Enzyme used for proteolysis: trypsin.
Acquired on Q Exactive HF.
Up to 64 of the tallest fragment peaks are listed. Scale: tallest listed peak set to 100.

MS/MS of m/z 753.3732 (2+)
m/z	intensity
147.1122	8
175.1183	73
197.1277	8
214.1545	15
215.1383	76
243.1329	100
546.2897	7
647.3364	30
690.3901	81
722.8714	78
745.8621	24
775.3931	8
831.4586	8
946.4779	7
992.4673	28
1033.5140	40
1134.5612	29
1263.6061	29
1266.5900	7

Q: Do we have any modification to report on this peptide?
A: Yes, the peptide carries deamidation on N6.

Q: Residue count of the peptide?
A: 14 residues long.

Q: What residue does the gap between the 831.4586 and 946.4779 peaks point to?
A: The difference is 115.0193, which corresponds to asparagine (N) with deamidation, residue mass 115.0269.

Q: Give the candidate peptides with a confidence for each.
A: IEETSN(deam)ALTEAAQK
Match confidence: confident, 98%

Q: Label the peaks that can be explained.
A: 147.1122 -> y1 | 215.1383 -> a2 | 243.1329 -> b2 | 546.2897 -> y5 | 647.3364 -> y6 | 831.4586 -> y8 | 946.4779 -> y9 | 1033.5140 -> y10 | 1134.5612 -> y11 | 1263.6061 -> y12